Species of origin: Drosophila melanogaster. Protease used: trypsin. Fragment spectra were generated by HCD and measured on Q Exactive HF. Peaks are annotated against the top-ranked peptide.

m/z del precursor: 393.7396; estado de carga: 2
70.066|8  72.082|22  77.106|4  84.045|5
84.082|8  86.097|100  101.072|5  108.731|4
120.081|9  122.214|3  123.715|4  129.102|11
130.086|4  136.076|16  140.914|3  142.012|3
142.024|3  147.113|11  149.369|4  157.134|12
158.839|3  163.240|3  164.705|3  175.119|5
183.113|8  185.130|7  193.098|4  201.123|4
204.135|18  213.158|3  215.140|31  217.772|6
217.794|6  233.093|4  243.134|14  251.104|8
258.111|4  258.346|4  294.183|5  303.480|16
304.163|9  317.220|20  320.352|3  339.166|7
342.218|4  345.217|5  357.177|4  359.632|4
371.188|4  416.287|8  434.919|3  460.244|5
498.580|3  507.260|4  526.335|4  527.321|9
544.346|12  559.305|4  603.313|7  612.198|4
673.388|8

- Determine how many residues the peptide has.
  Its length is 7 residues.

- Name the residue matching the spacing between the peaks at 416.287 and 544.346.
  Gap of 128.059 observed, consistent with residue mass 128.059 for glutamine (Q).

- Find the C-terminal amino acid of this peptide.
  Lysine [K].

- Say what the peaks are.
  - 72.08: imm(V)
- 84.05: imm(E-H2O)
- 84.08: imm(K-NH3)
- 86.10: imm(L/I)
- 101.07: imm(Q)
- 129.10: y1-H2O
- 130.09: y1-NH3
- 147.11: y1
- 204.14: y2
- 213.16: int. VL
- 215.14: a2
- 243.13: b2
- 258.11: int. EQ
- 317.22: y3
- 339.17: int. EQV-H2O
- 357.18: int. EQV
- 416.29: y4
- 527.32: y5-NH3
- 544.35: y5
- 673.39: y6

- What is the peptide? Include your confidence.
  LEQVLGK, almost certain

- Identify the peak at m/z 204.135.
  m/z 204.135 is assigned as y2, that is, the last 2 residues (GK), charge 1+.